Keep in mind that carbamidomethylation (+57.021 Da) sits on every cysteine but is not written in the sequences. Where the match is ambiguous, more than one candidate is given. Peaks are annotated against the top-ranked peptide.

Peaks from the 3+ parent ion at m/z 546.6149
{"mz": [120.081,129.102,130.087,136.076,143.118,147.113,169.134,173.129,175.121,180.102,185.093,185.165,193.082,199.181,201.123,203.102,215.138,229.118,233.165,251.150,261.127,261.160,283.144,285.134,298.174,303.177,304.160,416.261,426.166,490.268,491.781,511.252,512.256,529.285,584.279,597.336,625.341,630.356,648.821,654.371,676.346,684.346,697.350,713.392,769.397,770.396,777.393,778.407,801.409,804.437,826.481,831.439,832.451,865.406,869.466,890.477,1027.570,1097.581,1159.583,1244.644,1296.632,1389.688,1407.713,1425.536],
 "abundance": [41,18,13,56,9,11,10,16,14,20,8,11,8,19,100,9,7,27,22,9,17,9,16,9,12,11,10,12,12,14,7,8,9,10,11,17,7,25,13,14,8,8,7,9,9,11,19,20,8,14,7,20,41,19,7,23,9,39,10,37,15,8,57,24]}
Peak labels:
a2 201.123
imm Y 136.076
b2 229.118
b7 778.407
y1-H2O 129.102
y11 1296.632
y11 2+ 648.821
y1-NH3 130.087
y1 147.113
y5 584.279
y10 1159.583
Top hit: DLLHAVEYLHNEGK (very strong)
Elemental formula: C73H112N20O23
Precursor error: +1.2 ppm
Share of listed intensity explained: 27%
Bonds covered: 6 of 13
Observed mass: 1636.823 Da

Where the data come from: Organism of origin: Arabidopsis thaliana. Conditions of this sample: strain: Col-0; material: root; treatment: biotin 150 µM, 1 h; extract: streptavidin pull-down of biotinylated proteins. Peptides were generated by digestion with trypsin. Note that the instrument was Q Exactive HF. Processing: isotope clusters collapsed and converted to charge 1; other peaks left as measured.